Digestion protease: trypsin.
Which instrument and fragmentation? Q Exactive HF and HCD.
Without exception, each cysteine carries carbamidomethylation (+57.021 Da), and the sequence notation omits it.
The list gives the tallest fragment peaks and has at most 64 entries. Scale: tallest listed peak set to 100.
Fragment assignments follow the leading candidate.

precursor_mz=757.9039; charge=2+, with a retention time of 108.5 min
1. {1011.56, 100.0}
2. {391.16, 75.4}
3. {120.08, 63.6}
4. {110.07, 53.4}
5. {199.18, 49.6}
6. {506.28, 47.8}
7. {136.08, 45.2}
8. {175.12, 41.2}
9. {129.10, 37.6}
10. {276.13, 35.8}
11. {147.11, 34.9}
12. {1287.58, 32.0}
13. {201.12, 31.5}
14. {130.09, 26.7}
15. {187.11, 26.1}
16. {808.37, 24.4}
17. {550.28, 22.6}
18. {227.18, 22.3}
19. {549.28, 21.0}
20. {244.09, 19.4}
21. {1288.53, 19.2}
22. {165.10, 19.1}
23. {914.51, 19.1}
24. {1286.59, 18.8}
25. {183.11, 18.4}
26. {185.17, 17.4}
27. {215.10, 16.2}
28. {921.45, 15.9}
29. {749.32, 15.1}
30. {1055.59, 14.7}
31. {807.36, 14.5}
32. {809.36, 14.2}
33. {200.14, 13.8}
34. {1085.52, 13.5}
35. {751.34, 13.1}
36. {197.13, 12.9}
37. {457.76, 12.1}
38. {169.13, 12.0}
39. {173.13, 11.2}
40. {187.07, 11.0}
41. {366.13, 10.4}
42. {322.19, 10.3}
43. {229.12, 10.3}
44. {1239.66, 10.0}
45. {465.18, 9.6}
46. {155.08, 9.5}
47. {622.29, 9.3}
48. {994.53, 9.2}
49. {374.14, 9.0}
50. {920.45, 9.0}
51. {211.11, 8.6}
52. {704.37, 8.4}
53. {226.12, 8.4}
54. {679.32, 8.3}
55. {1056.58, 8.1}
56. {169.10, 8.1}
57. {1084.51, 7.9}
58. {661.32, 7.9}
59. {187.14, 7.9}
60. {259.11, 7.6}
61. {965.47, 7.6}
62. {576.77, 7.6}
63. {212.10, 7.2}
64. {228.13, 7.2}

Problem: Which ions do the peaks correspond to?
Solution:
175.12 y1
704.37 y6
914.51 y8
457.76 y8++
506.28 y9++
1239.66 y11
276.13 b2
391.16 b3
1011.56 b9
259.11 b2-NH3
374.14 b3-NH3
994.53 b9-NH3
120.08 imm. F

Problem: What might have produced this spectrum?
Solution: FQDIPPLTVSQNR
Reliability: confident, 99%

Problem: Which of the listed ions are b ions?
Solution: b2, b3 and b9.

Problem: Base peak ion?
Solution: mz=1011.56; ion=b9; description=the first 9 residues (FQDIPPLTV), charge 1+